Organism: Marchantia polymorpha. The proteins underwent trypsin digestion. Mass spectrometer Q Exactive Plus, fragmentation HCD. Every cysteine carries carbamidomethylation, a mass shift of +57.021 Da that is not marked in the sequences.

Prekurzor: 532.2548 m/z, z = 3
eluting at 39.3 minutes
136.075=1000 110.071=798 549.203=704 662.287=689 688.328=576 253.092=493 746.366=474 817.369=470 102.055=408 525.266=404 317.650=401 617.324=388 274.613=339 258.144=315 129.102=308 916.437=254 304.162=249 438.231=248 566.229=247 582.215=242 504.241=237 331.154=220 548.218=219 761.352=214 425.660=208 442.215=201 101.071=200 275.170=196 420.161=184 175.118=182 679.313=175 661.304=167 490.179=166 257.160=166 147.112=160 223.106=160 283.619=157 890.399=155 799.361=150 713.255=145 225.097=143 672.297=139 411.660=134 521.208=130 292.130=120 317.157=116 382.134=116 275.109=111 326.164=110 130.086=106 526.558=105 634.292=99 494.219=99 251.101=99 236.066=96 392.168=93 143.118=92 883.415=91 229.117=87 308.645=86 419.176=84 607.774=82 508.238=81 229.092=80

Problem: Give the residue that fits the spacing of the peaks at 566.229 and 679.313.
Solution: The two peaks differ by 113.084; this matches leucine or isoleucine (L/I), residue mass 113.084.

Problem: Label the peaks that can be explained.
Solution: y1 at 147.112; y2 at 275.170; y3 at 438.231; y4 at 525.266; y5 at 688.328; y6 at 817.369; y7 at 916.437; b5 at 566.229; b5²⁺ at 283.619; b6 at 679.313; y1-H2O at 129.102; y1-NH3 at 130.086; y2-H2O at 257.160; y2-NH3 at 258.144; y4-NH3 at 508.238; y6-H2O at 799.361; b4-H2O at 419.176; b4-NH3 at 420.161; b5-H2O at 548.218; b5-NH3 at 549.203; b5-H2O²⁺ at 274.613; b6-H2O at 661.304; b6-NH3 at 662.287; b6-H2O²⁺ at 331.154; b7-NH3 at 761.352; b8-NH3 at 890.399; a1 at 101.071; int(YS-CO) at 223.106; int(VE) at 229.117; int(YS) at 251.101; int(YQ) at 292.130; immonium E at 102.055; immonium H at 110.071; immonium Y at 136.075

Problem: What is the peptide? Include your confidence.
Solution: QGNHEIVEYSYQK
Assignment confidence: 99%
Close rivals: none
Apparently also in the isolation window: DHEAEMHELAEER/3 at m/z 532.56, with y1 at 175.118; b2 at 253.092; y2 at 304.162; b3 at 382.134; y4 at 504.241; b5 at 582.215; y5 at 617.324; b6 at 713.255; y6 at 746.366